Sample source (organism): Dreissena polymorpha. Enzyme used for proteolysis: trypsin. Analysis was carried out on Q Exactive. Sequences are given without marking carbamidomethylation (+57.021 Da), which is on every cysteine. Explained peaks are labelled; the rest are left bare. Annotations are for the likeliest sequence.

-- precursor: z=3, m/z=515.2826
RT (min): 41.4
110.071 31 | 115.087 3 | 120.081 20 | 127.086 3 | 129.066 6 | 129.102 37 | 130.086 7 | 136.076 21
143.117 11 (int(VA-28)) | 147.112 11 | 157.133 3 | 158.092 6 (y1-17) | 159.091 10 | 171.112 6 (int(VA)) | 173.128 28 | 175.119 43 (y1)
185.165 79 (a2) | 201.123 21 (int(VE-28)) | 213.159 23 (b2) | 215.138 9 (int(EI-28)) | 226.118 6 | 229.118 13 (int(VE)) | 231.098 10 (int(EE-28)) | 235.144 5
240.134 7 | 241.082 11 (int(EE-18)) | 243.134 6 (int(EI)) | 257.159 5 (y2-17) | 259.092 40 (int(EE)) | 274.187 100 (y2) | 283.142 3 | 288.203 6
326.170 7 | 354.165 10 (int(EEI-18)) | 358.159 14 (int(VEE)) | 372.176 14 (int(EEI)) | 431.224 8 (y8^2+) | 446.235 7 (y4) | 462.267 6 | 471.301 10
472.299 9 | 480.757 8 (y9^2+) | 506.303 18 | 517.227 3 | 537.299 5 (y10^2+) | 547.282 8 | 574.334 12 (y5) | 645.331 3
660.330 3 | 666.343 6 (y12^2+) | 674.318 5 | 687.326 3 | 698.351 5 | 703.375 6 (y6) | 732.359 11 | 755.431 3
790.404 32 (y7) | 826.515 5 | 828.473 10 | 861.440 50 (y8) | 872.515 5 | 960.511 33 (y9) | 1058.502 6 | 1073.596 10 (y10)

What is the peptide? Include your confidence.
* IVEEIVASEKGDVR (near certain)

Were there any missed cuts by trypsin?
1 left uncut: after K10.